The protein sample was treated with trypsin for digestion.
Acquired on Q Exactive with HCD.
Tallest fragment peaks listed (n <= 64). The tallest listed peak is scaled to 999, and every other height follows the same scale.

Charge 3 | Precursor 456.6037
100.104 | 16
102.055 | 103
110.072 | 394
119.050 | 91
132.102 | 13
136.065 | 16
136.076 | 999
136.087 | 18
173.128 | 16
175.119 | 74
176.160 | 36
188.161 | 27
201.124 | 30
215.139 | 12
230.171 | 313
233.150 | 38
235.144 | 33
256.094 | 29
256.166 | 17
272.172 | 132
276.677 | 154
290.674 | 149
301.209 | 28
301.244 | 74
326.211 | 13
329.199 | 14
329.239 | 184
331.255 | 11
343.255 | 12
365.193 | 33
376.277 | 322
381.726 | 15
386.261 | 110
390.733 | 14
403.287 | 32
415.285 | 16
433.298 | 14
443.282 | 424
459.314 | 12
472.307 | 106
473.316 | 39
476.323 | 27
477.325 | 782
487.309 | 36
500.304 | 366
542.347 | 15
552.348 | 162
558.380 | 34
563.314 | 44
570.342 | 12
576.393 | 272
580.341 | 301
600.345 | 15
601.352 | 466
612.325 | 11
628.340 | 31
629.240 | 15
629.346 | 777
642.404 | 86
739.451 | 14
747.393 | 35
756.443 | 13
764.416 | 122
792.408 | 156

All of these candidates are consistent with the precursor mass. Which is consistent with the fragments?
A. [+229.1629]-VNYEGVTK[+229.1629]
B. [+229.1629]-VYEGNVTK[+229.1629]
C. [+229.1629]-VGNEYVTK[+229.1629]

C

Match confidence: very strong, 99%
Annotation:
376.277,y1
477.325,y2
576.393,y3
739.451,y4
329.239,b1
386.261,b2
500.304,b3
629.346,b4
792.408,b5
459.314,y2-H2O
558.380,y3-H2O
612.325,b4-NH3
301.244,a1
472.307,a3
601.352,a4
764.416,a5
173.128,int. VT-CO
201.124,int. VT
102.055,immonium E
136.076,immonium Y
230.171,cleaved tag